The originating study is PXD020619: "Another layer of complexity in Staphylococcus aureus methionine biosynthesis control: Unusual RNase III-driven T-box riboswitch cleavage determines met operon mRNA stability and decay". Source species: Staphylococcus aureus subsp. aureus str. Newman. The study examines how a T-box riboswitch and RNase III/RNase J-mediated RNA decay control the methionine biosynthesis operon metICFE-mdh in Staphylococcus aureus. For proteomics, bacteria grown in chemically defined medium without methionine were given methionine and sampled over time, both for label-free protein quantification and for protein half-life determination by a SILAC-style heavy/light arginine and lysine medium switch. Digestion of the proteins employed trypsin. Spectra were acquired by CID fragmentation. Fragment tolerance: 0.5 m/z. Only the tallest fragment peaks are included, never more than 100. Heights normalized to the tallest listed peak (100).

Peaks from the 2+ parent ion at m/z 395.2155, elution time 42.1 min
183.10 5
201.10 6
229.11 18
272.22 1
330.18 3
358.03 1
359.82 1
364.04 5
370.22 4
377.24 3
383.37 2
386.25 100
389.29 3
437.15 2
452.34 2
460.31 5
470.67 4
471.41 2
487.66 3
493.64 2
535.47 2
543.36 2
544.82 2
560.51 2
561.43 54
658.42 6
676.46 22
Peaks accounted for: {"y3": 389.29, "y5": 561.43, "y6": 676.46, "b2": 229.11, "b3": 330.18, "y5-H2O": 543.36, "y6-H2O": 658.42, "a2": 201.10, "precursor-H2O++": 386.25}
Peptide candidates:
1. IDTASFK[Label:13C(6)15N(2)] (confidence 0.99)
Mods: a heavy SILAC label on K7; Formula: C29[13C]6H56N6[15N]2O12; Theoretical neutral mass: 788.4160 Da; Mass error: +0.6 ppm; Intensity explained: 82%; Source protein: Large ribosomal subunit protein uL1 (rplA, A6QEJ0); Location: 224-230; Taxon: Staphylococcus aureus